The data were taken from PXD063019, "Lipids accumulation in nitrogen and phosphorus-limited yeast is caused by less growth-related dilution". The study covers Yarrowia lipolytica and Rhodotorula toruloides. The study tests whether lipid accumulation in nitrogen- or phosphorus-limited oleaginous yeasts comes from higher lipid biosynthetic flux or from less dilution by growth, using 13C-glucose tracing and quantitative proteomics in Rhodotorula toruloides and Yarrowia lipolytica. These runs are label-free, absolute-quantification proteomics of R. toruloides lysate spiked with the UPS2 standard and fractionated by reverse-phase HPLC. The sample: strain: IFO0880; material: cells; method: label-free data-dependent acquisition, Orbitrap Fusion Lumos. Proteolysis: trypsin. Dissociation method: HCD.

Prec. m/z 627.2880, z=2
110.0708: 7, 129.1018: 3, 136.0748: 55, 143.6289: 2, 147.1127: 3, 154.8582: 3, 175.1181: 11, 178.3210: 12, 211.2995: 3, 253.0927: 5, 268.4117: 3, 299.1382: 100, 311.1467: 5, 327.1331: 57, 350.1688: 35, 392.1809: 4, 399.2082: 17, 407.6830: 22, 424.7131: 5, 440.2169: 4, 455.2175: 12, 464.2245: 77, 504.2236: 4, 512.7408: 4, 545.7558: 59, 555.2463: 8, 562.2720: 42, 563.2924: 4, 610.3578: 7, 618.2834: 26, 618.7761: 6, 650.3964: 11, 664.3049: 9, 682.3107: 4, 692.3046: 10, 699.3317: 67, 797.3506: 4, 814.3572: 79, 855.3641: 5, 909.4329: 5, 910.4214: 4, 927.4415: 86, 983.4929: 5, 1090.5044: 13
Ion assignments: y1 +R = 175.1181; y3 +AH[+15.9949] = 399.2082; y4 +Y = 562.2720; y5 +H = 699.3317; y5^2 = 350.1688; y6 +D = 814.3572; y6^2 = 407.6830; y7 +L = 927.4415; y7^2 = 464.2245; y8 +Y = 1090.5044; y8^2 = 545.7558; b2 +YY = 327.1331; b3 +L = 440.2169; b4 +D = 555.2463; b5 +H = 692.3046; b6 +Y = 855.3641; y2-NH3 = 311.1467; y5-NH3 = 682.3107; y7-H2O = 909.4329; y7-NH3 = 910.4214; y7-H2O^2 = 455.2175; a2 = 299.1382; a5 = 664.3049; p-H2O^2 = 618.2834; p-NH3^2 = 618.7761; int(DH) = 253.0927; int(YLD) = 392.1809; immonium H = 110.0708; immonium Y = 136.0748
Top candidate: YYLDHYAH[+15.9949]R
Match probability: 0.75
Measured neutral mass: 1252.561 Da